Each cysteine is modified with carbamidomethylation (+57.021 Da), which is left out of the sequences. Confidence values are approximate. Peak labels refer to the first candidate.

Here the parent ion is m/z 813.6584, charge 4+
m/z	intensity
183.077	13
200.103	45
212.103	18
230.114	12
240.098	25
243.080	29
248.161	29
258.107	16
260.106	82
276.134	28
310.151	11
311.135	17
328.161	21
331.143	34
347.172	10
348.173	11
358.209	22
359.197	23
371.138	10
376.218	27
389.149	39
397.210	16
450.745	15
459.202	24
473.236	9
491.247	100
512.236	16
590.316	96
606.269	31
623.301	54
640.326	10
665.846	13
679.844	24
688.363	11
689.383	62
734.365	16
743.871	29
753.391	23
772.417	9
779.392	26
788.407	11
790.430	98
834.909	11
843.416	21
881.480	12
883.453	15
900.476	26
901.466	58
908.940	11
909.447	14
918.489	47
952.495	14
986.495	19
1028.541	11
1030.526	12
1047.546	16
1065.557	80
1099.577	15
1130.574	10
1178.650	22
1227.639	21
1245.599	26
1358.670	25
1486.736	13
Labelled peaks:
- 248.161: y2 +TK
- 376.218: y3 +Q
- 491.247: y4 +D
- 590.316: y5 +V
- 689.383: y6 +V
- 790.430: y7 +T
- 918.489: y8 +Q
- 1065.557: y9 +F
- 1178.650: y10 +L
- 260.106: b2 +MQ
- 331.143: b3 +A
- 459.202: b4 +Q
- 606.269: b5 +F
- 734.365: b6 +K
- 1130.574: b10
- 1245.599: b11 +D
- 623.301: b11²⁺
- 1358.670: b12 +L
- 679.844: b12²⁺
- 1486.736: b13 +Q
- 743.871: b13²⁺
- 779.392: b14²⁺ +A
- 843.416: b15²⁺ +Q
- 908.940: b16²⁺ +M
- 358.209: y3-H2O
- 473.236: y4-H2O
- 772.417: y7-H2O
- 900.476: y8-H2O
- 901.466: y8-NH3
- 450.745: y8-H2O²⁺
- 1047.546: y9-H2O
- 243.080: b2-NH3
- 834.909: b15-NH3²⁺
- 200.103: int(QA)
- 212.103: int(QT-H2O)
- 230.114: int(QT)
- 240.098: int(EQ-H2O)
- 258.107: int(EQ)
- 276.134: int(QF)
- 328.161: int(QAQ)
- 347.172: int(AQF)
- 371.138: int(QME-H2O)
- 389.149: int(QME)
- 397.210: int(PLAD)
- 512.236: int(PLADD)
- 909.447: b16²⁺ M+1
First choice: MQAQFKPLADDLQAQMEQLFQTVVDQTK
Conf.: secure
PTMs: none | Bonds covered: 21 of 27 | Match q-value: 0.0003 | Protein: Type-4 ice-structuring protein LS-12 (AFP4, B5XDA4) | Position in protein: 112-139 | Protein's organism: Salmo salar | Neutral mass: 3250.604 Da | Order not fixed by the main ion series: M1-Q2, P7-D10, E17-Q18, T27-K28

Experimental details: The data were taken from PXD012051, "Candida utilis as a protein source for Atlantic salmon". Origin (species): Salmo salar. The sample: material: blood plasma. The enzyme used for digestion was trypsin. Instrument = Q Exactive.